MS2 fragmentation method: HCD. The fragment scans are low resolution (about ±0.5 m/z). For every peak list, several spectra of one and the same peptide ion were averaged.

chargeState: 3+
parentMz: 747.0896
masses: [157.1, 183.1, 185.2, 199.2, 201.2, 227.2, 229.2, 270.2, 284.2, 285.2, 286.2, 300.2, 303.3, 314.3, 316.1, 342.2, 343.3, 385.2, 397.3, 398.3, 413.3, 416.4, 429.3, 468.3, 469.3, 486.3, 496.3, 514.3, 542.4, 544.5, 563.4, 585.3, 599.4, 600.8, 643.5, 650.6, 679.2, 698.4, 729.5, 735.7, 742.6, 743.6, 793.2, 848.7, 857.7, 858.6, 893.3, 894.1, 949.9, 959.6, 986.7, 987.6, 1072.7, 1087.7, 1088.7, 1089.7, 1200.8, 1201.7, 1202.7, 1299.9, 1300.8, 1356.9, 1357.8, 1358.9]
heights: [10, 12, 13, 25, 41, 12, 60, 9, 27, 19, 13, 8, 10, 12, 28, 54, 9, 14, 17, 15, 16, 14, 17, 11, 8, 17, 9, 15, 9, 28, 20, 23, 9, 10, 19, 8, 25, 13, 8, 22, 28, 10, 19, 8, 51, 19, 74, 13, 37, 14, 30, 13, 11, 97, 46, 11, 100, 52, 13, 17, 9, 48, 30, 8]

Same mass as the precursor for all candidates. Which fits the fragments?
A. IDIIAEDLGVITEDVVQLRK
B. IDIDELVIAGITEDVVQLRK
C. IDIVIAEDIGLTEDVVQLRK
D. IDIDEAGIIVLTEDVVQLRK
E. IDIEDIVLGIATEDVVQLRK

A, IDIIAEDLGVITEDVVQLRK. For the b and y ions, the match counts are 21 for A, 14 for B, 15 for C, 16 for D and 12 for E.

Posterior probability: 0.99
Peak identities:
a2: 201.2
b2: 229.2
y2: 303.3
a3: 314.3
b3: 342.2
y3: 416.4
y7²⁺: 429.3
y4 or y9²⁺: 544.5
y10²⁺: 600.8
y5: 643.5
y11²⁺: 650.6
y12²⁺: 679.2
y13²⁺: 735.7
y6: 742.6
y6 isotope: 743.6
y14²⁺: 793.2
y15²⁺ or y7: 857.7
y16²⁺: 893.3
y17²⁺: 949.9
y8: 986.7
y8 isotope: 987.6
y9: 1087.7
y9 isotope: 1088.7
y10: 1200.8
y10 isotope: 1201.7
y11: 1299.9
y11 isotope: 1300.8
y12: 1356.9
y12 isotope: 1357.8